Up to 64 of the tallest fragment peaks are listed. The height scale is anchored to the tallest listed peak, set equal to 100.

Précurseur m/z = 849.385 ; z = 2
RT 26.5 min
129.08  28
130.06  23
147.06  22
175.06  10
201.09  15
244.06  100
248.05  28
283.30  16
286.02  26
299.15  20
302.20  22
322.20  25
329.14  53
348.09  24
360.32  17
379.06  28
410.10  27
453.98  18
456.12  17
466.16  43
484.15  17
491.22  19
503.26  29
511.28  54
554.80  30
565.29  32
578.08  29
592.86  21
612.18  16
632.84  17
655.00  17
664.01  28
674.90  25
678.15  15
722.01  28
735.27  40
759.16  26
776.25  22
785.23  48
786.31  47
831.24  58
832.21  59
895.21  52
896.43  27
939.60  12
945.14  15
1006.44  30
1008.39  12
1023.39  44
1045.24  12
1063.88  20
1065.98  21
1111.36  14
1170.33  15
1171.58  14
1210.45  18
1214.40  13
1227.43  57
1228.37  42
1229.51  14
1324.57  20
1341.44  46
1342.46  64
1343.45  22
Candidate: AGDINGFQSTESNETK
Confidence: very strong, 99%
Not ruled out: none
Formula: C69H108N20O30
Intensity explained: 34%
Protein: LOC100037223 protein (arhgap18.L, A2VDD1)
Species: Xenopus laevis
Measured neutral mass: 1696.755 Da
Fragment assignments: 129.08 -> b2 or y1-H2O | 147.06 -> y1 | 244.06 -> b3 | 248.05 -> y2 | 329.14 -> a4 | 453.98 -> b5-NH3 | 491.22 -> y4 | 578.08 -> y5 | 785.23 -> y14²⁺ or b8-H2O | 895.21 -> y8 | 1023.39 -> y9 | 1170.33 -> y10 | 1210.45 -> y11-NH3 | 1227.43 -> y11 | 1228.37 -> y11 isotope | 1341.44 -> y12

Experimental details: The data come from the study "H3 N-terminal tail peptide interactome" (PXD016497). The material is from Xenopus laevis. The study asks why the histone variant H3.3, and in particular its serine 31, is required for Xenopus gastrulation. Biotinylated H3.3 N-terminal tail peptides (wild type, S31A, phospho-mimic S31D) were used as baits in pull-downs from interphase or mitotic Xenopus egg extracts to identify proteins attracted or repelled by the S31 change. Experimental condition: material: egg extract; extract: biotinylated H3.3 N-terminal tail peptide pull-down, streptavidin beads. Digestion was done with trypsin. Instrument: Orbitrap Fusion, HCD. The fragment scans are low resolution (about ±0.5 m/z).